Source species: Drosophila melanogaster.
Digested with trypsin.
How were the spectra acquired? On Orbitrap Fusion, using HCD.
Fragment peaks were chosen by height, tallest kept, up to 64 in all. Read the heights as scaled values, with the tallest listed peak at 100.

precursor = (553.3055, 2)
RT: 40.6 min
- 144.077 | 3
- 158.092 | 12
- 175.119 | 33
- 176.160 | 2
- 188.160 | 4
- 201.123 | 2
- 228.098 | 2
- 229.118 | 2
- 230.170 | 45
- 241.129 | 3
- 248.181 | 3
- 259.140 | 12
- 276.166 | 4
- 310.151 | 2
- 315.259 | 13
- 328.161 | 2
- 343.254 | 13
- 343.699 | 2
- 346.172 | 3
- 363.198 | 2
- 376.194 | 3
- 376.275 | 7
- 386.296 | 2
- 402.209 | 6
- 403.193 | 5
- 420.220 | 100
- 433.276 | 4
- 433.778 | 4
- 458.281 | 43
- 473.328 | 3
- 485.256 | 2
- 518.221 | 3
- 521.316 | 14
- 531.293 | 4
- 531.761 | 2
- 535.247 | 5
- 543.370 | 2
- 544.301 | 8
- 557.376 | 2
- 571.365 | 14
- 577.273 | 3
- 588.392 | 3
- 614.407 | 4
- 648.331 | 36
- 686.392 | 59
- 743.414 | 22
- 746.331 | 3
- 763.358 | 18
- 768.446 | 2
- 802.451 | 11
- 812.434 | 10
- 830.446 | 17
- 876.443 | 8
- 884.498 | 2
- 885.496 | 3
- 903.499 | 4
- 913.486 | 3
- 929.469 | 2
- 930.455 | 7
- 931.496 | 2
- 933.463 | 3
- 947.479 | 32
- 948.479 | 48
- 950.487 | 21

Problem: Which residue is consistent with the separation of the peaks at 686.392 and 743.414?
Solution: The gap comes to 57.022. The residue that fits is glycine (G), residue mass 57.021.

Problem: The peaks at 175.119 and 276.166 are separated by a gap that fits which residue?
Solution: A residue mass of 101.048, that of threonine (T), matches the observed gap of 101.047.

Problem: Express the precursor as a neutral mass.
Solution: The expression (m/z − 1.00728) × 2 evaluates to 1104.596 Da.

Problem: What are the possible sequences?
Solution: [+229.1629]-IDLDGSTR
Match probability: 99%

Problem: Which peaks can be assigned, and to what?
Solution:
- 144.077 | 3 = none
- 158.092 | 12 = y1-17
- 175.119 | 33 = y1
- 176.160 | 2 = none
- 188.160 | 4 = none
- 201.123 | 2 = int. DL-28
- 228.098 | 2 = none
- 229.118 | 2 = int. DL
- 230.170 | 45 = intact tag
- 241.129 | 3 = none
- 248.181 | 3 = none
- 259.140 | 12 = y2-17
- 276.166 | 4 = y2
- 310.151 | 2 = none
- 315.259 | 13 = a1
- 328.161 | 2 = none
- 343.254 | 13 = b1
- 343.699 | 2 = none
- 346.172 | 3 = y3-17
- 363.198 | 2 = y3
- 376.194 | 3 = none
- 376.275 | 7 = none
- 386.296 | 2 = none
- 402.209 | 6 = y4-18
- 403.193 | 5 = y4-17
- 420.220 | 100 = y4
- 433.276 | 4 = none
- 433.778 | 4 = none
- 458.281 | 43 = b2
- 473.328 | 3 = none
- 485.256 | 2 = none
- 518.221 | 3 = y5-17
- 521.316 | 14 = none
- 531.293 | 4 = none
- 531.761 | 2 = none
- 535.247 | 5 = y5
- 543.370 | 2 = a3
- 544.301 | 8 = precursor-18^2+
- 557.376 | 2 = none
- 571.365 | 14 = b3
- 577.273 | 3 = none
- 588.392 | 3 = none
- 614.407 | 4 = none
- 648.331 | 36 = y6
- 686.392 | 59 = b4
- 743.414 | 22 = b5
- 746.331 | 3 = y7-17
- 763.358 | 18 = y7
- 768.446 | 2 = none
- 802.451 | 11 = a6
- 812.434 | 10 = b6-18
- 830.446 | 17 = b6
- 876.443 | 8 = none
- 884.498 | 2 = none
- 885.496 | 3 = none
- 903.499 | 4 = a7
- 913.486 | 3 = b7-18
- 929.469 | 2 = none
- 930.455 | 7 = none
- 931.496 | 2 = b7
- 933.463 | 3 = none
- 947.479 | 32 = none
- 948.479 | 48 = none
- 950.487 | 21 = none